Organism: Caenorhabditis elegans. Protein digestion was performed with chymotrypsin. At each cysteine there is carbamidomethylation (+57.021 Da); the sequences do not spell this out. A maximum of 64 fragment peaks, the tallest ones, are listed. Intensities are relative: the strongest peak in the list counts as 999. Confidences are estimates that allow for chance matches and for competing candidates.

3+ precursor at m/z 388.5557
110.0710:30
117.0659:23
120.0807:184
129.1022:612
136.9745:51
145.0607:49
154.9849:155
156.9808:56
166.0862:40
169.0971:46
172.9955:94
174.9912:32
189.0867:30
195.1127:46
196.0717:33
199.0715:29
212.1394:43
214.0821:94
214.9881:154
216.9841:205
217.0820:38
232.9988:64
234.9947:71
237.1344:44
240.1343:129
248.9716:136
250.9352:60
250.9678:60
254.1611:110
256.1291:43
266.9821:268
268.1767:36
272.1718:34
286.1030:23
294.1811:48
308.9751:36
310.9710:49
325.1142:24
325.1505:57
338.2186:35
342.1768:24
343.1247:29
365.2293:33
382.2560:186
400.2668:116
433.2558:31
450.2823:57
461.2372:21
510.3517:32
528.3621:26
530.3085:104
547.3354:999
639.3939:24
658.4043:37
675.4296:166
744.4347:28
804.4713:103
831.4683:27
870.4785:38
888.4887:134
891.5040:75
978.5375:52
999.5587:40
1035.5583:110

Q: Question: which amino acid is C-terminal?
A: Phenylalanine, i.e. F.

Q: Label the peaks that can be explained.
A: 166.0862 is y1; 294.1811 is y2; 450.2823 is y3; 547.3354 is y4; 675.4296 is y5; 338.2186 is y5++; 804.4713 is y6; 891.5040 is y7; 978.5375 is y8; 1035.5583 is y9; 870.4785 is b8; 433.2558 is y3-NH3; 530.3085 is y4-NH3; 658.4043 is y5-NH3; 169.0971 is b2-NH3; 256.1291 is b3-NH3; 342.1768 is b4-H2O; 382.2560 is internal KPR; 510.3517 is internal KPRK; 120.0807 is Imm-F

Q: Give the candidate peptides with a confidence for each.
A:
1) KGSSEKPRKF (prob. 99%)